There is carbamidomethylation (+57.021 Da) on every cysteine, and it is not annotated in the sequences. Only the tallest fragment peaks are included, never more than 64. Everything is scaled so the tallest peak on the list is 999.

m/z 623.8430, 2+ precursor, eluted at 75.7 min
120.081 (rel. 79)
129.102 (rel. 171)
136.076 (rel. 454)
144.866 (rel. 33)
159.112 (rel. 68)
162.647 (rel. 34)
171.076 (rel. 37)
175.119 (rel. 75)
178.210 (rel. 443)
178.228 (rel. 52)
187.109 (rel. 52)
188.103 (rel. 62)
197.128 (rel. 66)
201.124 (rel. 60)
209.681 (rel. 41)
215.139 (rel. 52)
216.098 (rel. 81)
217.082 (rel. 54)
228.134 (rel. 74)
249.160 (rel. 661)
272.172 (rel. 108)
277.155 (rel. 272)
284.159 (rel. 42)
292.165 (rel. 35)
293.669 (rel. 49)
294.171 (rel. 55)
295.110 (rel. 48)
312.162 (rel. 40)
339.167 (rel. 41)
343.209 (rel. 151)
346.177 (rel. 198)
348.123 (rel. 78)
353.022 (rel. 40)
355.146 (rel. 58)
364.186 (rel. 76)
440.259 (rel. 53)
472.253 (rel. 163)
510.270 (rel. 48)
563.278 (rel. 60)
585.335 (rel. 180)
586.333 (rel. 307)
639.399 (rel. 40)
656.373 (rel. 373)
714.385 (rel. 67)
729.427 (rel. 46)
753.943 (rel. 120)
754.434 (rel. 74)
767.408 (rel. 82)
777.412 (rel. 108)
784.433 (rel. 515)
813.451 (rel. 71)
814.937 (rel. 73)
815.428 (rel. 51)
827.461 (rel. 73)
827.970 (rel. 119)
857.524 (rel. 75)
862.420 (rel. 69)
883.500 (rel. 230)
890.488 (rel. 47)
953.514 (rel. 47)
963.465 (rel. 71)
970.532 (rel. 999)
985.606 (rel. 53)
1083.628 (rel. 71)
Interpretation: YLSVQALEAPR - almost certain, 99%
PTMs: none; Formula: C56H91N15O17; Monoisotopic mass: 1245.6717 Da; Error: -0.2 ppm; Intensity explained: 59%; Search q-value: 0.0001; Residues whose order the peaks leave open: Y1-L2
Peak annotations:
mz,ion
136.076,imm. Y
159.112,int(SV-CO)
175.119,y1
187.109,int(SV)
201.124,int(LS)
228.134,int(VQ)
249.160,a2
272.172,y2
277.155,b2
343.209,y3
346.177,b3-H2O
364.186,b3
472.253,y4
585.335,y5
656.373,y6
767.408,y7-NH3
784.433,y7
883.500,y8
953.514,y9-NH3
970.532,y9

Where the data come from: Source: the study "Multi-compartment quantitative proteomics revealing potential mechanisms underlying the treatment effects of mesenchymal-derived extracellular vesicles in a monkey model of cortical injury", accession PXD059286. The sample comes from Macaca mulatta. High Select depletion of abundant plasma proteins, detergent-cocktail extraction, precipitation and on-pellet trypsin digestion (SEPOD); nano-LC on 65 cm CSH C18 column, 180 min gradient, Orbitrap Fusion Lumos DDA, 240k MS1, HCD MS2 in Orbitrap. Sample details: material: depleted plasma; health: cortical injury of primary motor cortex; time: 14 days after injury (before second infusion). Digestion was done with trypsin. Tandem mass spectra were obtained on Orbitrap Fusion Lumos by means of HCD fragmentation.